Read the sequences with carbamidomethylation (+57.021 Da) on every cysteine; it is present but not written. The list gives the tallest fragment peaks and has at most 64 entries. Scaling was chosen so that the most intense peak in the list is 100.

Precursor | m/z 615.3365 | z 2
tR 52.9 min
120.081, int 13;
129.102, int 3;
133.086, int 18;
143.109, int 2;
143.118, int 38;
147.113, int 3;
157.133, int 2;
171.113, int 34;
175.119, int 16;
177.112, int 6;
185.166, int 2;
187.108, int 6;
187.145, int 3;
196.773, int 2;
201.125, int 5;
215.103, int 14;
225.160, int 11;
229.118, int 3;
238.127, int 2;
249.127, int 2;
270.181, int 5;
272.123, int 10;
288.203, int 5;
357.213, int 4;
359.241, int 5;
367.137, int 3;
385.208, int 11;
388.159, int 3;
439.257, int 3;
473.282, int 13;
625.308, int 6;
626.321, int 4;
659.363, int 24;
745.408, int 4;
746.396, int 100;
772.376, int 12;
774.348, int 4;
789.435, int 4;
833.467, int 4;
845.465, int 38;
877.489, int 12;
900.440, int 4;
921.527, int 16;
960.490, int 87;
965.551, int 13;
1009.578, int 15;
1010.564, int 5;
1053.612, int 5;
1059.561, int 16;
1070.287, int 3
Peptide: GLVDVSWNAIR
Conf.: 99%
Molecular formula: C55H88N16O16; Calculated mass: 1228.6564 Da; Precursor mass error: +1.6 ppm; Intensity explained: 67%; From protein: Heparan sulfate glucosamine 3-O-sulfotransferase 2 (HS3ST2, Q9Y278); Taxon: Homo sapiens; Neutral mass: 1228.658 Da; Stretches of unproven order: G1-L2
Ions assigned: a2 at 143.118, b2 at 171.113, y1 at 175.119, int VS at 187.108, int VD at 215.103, b3 at 270.181, y2 at 288.203, a4 at 357.213, y3 at 359.241, b4 at 385.208, int SWN at 388.159, y4 at 473.282, y5 at 659.363, y6 at 746.396, y7 at 845.465, y8 at 960.490, y9 at 1059.561

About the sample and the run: Source organism: Homo sapiens. Fragmented using HCD.